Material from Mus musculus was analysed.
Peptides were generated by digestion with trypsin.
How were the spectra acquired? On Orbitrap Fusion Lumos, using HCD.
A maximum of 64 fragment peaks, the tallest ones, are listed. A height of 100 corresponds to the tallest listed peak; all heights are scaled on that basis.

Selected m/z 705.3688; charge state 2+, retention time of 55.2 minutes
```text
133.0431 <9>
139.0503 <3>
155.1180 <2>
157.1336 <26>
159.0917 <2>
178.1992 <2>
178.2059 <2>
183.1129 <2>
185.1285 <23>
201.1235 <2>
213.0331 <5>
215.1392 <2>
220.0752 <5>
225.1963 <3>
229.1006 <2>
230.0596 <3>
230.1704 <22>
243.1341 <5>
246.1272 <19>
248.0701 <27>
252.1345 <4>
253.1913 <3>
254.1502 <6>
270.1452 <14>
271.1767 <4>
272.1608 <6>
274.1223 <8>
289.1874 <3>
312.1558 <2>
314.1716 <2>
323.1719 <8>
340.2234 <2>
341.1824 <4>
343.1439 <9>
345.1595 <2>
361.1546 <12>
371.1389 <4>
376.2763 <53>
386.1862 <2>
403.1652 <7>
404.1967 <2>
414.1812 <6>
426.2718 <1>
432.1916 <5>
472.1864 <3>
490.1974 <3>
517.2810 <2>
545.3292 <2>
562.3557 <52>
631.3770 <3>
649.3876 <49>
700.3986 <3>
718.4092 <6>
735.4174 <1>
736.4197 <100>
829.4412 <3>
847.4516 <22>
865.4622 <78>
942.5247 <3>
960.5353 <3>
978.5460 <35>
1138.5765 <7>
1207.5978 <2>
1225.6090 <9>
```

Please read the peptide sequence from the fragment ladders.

Precursor m/z 705.3688, charge 2+, neutral mass 1408.723 Da.

For the y series, read from the C-terminus and start from water plus a proton (19.018):
y1 376.2763: +357.2585 = K(+229.16)
y2 562.3557: +186.0794 = W
y3 649.3876: +87.0319 = S
y4 736.4197: +87.0321 = S
y5 865.4622: +129.0425 = E
y6 978.5460: +113.0838 = L/I
y7 1138.5765: +160.0305 = C(+57.02)
y8 1225.6090: +87.0325 = S
MH+ - last y ion: 184.12 = a gap that fits A + L/I (order open)

The b series is read from the N-terminus and starts from a proton (1.007):
b2 185.1285: +184.1212 = a gap that fits A + L/I (order open)
b3 272.1608: +87.0323 = S
b4 432.1916: +160.0308 = C(+57.02)

From these steps alone: {184.1212}SC(+57.02)LESSWK(+229.16). Read L as L or I.

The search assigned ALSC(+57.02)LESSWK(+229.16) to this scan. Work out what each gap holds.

184.1212: AL, 184.121 by calculation
Its calculated mass is 1408.722 Da, and the precursor gives 1408.723.

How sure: 0.99
Fragment annotation:
133.0431: immonium C(cam)
157.1336: a2
159.0917: immonium W
183.1129: int(LS-18)
185.1285: b2
201.1235: int(LS)
215.1392: int(LE-28)
220.0752: int(SC(+57.02)-28)
230.0596: int(SC(+57.02)-18)
230.1704: whole tag
243.1341: int(LE)
246.1272: int(C(+57.02)L-28)
248.0701: int(SC(+57.02))
254.1502: b3-18
272.1608: b3
274.1223: int(C(+57.02)L)
343.1439: int(LSC(+57.02)-18)
361.1546: int(LSC(+57.02))
376.2763: y1
403.1652: int(C(+57.02)LE)
404.1967: a4
414.1812: b4-18
432.1916: b4
490.1974: int(SC(+57.02)LE)
545.3292: y2-17
562.3557: y2
631.3770: y3-18
649.3876: y3
718.4092: y4-18
736.4197: y4
847.4516: y5-18
865.4622: y5
960.5353: y6-18
978.5460: y6
1138.5765: y7
1207.5978: y8-18
1225.6090: y8